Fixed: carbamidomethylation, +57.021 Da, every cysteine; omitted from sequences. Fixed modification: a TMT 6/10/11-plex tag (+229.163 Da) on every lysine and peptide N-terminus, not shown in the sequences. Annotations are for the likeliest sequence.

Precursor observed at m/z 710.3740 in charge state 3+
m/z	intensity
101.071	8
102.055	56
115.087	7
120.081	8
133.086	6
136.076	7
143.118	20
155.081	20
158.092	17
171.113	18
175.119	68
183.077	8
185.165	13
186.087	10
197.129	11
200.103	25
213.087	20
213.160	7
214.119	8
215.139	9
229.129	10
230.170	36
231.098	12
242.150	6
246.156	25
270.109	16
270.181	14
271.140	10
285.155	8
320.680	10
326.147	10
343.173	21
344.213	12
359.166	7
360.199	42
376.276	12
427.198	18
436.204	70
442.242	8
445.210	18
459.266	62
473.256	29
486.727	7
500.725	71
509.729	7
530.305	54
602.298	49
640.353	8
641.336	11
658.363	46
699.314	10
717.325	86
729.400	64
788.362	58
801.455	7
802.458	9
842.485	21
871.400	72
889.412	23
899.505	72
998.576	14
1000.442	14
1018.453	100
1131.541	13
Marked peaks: imm(Q) 101.071, imm(E) 102.055, int GL-CO 143.118, y1-NH3 158.092, int GL 171.113, y1 175.119, int LV-CO 185.165, int NA 186.087, int AQ 200.103, int TE-H2O 213.087, int LV 213.160, int VN 214.119, y2-NH3 229.129, intact tag 230.170, int TE 231.098, int GLA 242.150, y2 246.156, int LVG 270.181, int AQA 271.140, int AVN 285.155, y3-NH3 343.173, b1 344.213, y3 360.199, y4-NH3 442.242, y4 459.266, b2 473.256, y5 530.305, b3 602.298, y6-NH3 641.336, y6 658.363, b4-H2O 699.314, b4 717.325, y7 729.400, b5 788.362, y8 842.485, b6-H2O 871.400, b6 889.412, y9 899.505, y10 998.576, b7-H2O 1000.442, b7 1018.453, b8 1131.541
Best hit: NEEDATELVGLAQAVNAR
Certainty: almost certain
PTMs: only the fixed ones
Formula: C86[13C]4H150N25[15N]O33
Mass error: +1.8 ppm
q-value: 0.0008
Protein match: Ubiquitin-like modifier-activating enzyme 1 (Uba1, Q02053)
Taxon: Mus musculus
Observed mass: 2128.100 Da

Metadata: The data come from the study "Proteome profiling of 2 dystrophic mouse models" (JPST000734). Sample: Mus musculus. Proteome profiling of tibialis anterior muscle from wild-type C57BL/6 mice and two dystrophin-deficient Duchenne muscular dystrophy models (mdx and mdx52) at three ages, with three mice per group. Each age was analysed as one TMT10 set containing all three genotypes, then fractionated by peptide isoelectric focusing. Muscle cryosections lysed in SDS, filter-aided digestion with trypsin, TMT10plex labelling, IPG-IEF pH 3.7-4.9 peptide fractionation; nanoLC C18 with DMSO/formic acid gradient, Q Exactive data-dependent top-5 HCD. Sample conditions: strain: C57BL/6 background; material: tibialis anterior muscle; health: mixed: healthy and Duchenne muscular dystrophy models; time: 80 weeks of age; multiplexed genotypes: wild type, mdx, mdx52 (3 mice each); fraction: IEF fraction 13. Protein digestion was performed with trypsin. Spectra from Q Exactive, fragmentation method HCD.